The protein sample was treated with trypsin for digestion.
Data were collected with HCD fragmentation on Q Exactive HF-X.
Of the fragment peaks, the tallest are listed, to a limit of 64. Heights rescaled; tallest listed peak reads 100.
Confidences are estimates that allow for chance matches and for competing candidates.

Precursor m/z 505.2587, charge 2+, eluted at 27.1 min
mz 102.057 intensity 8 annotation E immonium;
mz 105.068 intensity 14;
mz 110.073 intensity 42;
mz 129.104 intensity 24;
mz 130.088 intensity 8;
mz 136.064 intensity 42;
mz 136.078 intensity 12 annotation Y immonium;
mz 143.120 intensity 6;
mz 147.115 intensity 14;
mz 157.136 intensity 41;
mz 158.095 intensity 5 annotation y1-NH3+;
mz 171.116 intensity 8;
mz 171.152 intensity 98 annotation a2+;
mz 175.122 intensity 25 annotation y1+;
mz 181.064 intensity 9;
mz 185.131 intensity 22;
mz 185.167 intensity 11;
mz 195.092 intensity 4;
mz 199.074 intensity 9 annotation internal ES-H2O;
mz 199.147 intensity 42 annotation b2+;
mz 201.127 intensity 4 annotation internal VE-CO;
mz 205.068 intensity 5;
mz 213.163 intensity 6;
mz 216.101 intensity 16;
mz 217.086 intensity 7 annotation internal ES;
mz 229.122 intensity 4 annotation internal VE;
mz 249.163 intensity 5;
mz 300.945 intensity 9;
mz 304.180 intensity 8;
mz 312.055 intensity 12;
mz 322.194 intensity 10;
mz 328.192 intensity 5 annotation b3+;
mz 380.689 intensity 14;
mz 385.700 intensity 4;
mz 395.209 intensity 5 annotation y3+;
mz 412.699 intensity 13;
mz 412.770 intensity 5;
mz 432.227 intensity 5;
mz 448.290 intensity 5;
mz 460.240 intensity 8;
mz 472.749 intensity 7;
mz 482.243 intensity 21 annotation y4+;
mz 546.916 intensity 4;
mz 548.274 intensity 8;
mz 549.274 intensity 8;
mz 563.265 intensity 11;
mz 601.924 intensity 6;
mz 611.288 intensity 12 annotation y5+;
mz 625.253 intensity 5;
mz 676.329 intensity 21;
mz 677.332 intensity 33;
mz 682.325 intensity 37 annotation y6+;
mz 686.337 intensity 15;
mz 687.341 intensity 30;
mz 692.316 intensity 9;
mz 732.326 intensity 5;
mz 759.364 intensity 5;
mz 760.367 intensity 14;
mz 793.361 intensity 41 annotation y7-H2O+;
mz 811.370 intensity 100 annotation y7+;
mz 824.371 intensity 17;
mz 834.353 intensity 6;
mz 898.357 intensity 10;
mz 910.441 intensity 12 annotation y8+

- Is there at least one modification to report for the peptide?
  No.

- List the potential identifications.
  VVEAESGYR, 0.99

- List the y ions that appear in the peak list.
  y1, y3, y4, y5, y6, y7 and y8.

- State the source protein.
  Cellobiose phosphorylase (CNY62_02920, A0A291KDV8, Brochothrix thermosphacta), residues 145 to 153; number of other genes with the same peptide: 1.